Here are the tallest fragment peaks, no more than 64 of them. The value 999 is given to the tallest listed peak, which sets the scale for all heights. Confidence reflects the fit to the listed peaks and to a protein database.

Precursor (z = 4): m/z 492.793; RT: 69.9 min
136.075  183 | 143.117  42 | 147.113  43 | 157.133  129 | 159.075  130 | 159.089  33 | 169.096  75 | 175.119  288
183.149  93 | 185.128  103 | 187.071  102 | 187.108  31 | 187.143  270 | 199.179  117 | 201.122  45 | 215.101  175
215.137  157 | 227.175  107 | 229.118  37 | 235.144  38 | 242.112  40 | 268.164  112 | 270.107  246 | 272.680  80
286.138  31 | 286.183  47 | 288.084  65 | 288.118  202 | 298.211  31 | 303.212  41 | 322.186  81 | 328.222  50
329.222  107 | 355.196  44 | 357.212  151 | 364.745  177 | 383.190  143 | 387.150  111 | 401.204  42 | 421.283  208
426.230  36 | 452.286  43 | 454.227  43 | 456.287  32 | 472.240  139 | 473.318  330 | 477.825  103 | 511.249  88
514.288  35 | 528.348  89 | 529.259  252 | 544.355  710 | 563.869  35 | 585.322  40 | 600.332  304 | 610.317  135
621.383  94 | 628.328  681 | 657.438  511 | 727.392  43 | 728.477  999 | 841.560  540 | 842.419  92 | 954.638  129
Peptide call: KLDDGVVDATLLAIAGLKR - confident, 99%
Elemental formula: C87H154N24O27
Bonds covered: 15 of 18
Protein's organism: Phaeodactylum tricornutum
Stretches of unproven order: K1-D3, G16-L17
Fragment matches:
- int. LA-CO, 157.13
- int. DA-CO, 159.08
- y1, 175.12
- int. LA, 185.13
- int. DA, 187.07
- int. VD-CO, 187.11
- int. TL-CO, 187.14
- int. LL-CO, 199.18
- int. LD-CO, 201.12
- int. VD, 215.10
- int. TL, 215.14
- int. LL, 227.18
- int. LD, 229.12
- int. DAT-H2O, 270.11
- y5 2+, 272.68
- int. VDA, 286.14
- y2-NH3, 286.18
- int. DDG, 288.08
- int. DAT, 288.12
- int. LLA, 298.21
- y2, 303.21
- int. TLL, 328.22
- y6 2+, 329.22
- b7-H2O 2+, 355.20
- b3, 357.21
- y7 2+, 364.75
- int. DDGV, 387.15
- int. DATL, 401.20
- y8 2+, 421.28
- b4-H2O, 454.23
- y4-NH3, 456.29
- b4, 472.24
- y4, 473.32
- y9 2+, 477.83
- b5-H2O, 511.25
- y10 2+, 528.35
- b5, 529.26
- y5, 544.36
- y11 2+, 563.87
- a6, 600.33
- b6-H2O, 610.32
- y12 2+, 621.38
- b6, 628.33
- y6, 657.44
- b7, 727.39
- y7, 728.48
- y8, 841.56
- b8, 842.42
- y9, 954.64

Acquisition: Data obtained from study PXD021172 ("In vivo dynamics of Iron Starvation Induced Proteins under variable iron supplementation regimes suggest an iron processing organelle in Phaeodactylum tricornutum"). The sample material stems from Phaeodactylum tricornutum. The sample: material: cells. Digest: trypsin. The experiment used Q Exactive Plus as its mass spectrometer.